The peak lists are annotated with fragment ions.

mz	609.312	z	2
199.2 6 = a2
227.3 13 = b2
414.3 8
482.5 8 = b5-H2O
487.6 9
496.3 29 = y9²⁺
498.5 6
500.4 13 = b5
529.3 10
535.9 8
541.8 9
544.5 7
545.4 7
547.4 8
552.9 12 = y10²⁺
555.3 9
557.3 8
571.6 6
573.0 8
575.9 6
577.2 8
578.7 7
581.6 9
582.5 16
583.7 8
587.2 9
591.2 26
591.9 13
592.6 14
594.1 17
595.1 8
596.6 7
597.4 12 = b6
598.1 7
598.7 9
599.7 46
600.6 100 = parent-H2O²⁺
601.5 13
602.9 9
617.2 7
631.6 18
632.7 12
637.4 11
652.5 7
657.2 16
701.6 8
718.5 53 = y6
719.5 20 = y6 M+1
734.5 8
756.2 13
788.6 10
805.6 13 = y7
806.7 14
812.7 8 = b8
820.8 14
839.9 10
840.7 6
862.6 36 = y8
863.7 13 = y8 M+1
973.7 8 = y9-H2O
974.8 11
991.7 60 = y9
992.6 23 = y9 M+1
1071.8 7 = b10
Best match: ILEGSPSQQMK 99%
Molecular formula: C51H88N14O18S; Intensity explained: 46%; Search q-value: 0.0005; Measured neutral mass: 1216.609 Da

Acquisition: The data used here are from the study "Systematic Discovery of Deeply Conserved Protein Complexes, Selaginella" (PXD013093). The biological source of the sample is Selaginella moellendorffii. Recorded for this sample: run type: fraction series; material: green tissue; extract: native protein extract, size exclusion chromatography; fraction: SEC fraction 20. The digest was prepared with trypsin. Spectra were acquired on Orbitrap Fusion Lumos. Fragment masses are of low resolution, good to about 0.5 m/z.